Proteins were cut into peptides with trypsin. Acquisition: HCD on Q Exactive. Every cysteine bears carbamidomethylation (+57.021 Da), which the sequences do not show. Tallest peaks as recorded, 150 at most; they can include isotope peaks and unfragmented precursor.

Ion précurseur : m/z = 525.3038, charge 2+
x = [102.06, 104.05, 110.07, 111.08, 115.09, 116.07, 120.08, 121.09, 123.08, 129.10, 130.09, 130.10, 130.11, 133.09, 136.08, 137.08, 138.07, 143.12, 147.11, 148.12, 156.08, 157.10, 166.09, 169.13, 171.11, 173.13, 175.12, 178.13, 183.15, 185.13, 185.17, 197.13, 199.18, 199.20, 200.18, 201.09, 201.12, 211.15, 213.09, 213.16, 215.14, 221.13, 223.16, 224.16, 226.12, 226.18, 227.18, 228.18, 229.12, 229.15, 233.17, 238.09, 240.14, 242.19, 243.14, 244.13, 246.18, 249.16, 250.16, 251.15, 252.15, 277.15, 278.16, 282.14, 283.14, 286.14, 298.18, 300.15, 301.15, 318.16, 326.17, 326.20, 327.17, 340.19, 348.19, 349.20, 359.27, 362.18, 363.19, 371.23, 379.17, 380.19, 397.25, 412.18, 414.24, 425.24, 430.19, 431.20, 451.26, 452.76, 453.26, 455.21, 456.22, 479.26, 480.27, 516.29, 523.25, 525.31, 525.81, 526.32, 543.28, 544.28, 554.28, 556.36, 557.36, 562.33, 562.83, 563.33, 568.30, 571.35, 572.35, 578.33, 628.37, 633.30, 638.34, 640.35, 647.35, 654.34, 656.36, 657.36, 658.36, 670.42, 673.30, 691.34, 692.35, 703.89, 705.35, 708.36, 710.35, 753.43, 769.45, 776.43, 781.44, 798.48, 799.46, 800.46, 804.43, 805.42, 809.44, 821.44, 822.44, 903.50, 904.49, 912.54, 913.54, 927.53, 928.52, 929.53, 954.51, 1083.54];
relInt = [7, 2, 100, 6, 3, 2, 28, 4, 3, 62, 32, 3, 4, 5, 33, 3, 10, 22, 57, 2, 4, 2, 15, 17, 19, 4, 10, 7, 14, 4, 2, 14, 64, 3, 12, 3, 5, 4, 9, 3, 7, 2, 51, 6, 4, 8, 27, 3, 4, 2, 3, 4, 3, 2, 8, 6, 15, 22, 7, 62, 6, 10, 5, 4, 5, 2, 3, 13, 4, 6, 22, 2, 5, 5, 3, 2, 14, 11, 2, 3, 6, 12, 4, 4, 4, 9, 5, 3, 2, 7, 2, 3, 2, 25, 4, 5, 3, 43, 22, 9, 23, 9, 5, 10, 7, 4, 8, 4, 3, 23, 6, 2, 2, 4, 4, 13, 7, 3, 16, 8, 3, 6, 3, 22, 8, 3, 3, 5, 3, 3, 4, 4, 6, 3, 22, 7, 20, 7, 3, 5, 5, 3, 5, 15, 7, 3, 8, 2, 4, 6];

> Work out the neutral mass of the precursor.
Multiplying (m/z − 1.00728) by 2 gives a neutral mass of 1048.593 Da.

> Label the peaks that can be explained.
mz,ion
147.11,y(1) +K
246.18,y(2) +V
359.27,y(3) +L
571.35,y(5) +PD
670.42,y(6) +V
799.46,y(7) +E
912.54,y(8) +L
251.15,b(2) +HL
380.19,b(3) +E
479.26,b(4) +V
240.14,b(4)^2+
691.34,b(6) +PD
804.43,b(7) +L
903.50,b(8) +V
129.10,y(1)-18
130.09,y(1)-17
229.15,y(2)-17
781.44,y(7)-18
362.18,b(3)-18
223.16,a(2)
451.26,a(4)
776.43,a(7)
516.29,p-18^2+
169.13,internal VP-28
185.17,internal LV-28
197.13,internal VP
201.12,internal EV-28
213.09,internal PD
213.16,internal LV
215.14,internal LE-28
229.12,internal EV
243.14,internal LE
326.17,internal EVP
425.24,internal VPDL
102.06,immonium E
110.07,immonium H
111.08,immonium H 13C
130.11,y(1)-18 13C
148.12,y(1) 13C
224.16,a(2) 13C
252.15,b(2) 13C
327.17,internal EVP 13C
363.19,b(3)-18 13C
480.27,b(4) 13C
572.35,y(5) 13C
692.35,b(6) 13C
800.46,y(7) 13C

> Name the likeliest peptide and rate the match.
HLEVPDLVK - almost certain, 99%

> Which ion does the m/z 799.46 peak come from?
m/z 799.46 is y(7): the last 7 residues (EVPDLVK), charge 1+.

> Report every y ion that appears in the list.
y1, y2, y3, y5, y6, y7 and y8.